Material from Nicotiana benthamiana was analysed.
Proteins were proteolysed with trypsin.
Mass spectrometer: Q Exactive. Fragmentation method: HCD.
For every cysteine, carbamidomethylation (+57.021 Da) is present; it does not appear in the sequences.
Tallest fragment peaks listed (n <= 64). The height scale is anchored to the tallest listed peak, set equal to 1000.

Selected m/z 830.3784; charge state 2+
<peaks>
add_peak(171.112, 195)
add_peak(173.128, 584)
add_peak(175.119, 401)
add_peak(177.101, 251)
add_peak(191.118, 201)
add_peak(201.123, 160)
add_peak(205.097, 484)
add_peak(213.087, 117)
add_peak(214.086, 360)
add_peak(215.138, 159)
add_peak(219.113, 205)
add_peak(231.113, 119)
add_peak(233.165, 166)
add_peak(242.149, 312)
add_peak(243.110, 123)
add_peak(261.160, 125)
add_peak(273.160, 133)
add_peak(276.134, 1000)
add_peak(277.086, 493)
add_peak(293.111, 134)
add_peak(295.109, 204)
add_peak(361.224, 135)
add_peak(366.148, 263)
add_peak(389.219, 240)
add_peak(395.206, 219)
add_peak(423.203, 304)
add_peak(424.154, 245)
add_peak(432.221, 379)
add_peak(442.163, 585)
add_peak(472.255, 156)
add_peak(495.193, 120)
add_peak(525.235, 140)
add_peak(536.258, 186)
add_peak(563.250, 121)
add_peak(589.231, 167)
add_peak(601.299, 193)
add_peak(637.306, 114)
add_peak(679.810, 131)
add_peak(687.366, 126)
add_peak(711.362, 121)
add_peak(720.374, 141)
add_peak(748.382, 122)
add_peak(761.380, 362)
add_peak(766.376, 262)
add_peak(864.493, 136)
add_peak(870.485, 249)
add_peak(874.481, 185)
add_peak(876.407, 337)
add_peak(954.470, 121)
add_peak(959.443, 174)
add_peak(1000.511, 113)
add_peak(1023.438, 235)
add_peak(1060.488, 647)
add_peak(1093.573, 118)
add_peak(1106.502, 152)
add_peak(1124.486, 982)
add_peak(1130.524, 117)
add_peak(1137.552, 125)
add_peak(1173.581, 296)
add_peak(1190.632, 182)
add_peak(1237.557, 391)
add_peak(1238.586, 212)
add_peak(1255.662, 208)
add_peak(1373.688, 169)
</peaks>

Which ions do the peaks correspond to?
175.119 = y1 +R | 432.221 = y4 +GAE | 761.380 = y7 +SLE | 876.407 = y8 +D | 1023.438 = y9 +M(+15.99) | 1124.486 = y10 +T | 205.097 = b2 +GF | 276.134 = b3 +A | 423.203 = b4 +F | 959.443 = y9-CH4SO | 1060.488 = y10-CH4SO | 1173.581 = y11-CH4SO | 720.374 = b7-CH4SO | 177.101 = a2 | 395.206 = a4

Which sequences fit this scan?
GFAFITM(+15.99)DSLEGAER (90%)

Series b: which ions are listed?
b2, b3 and b4.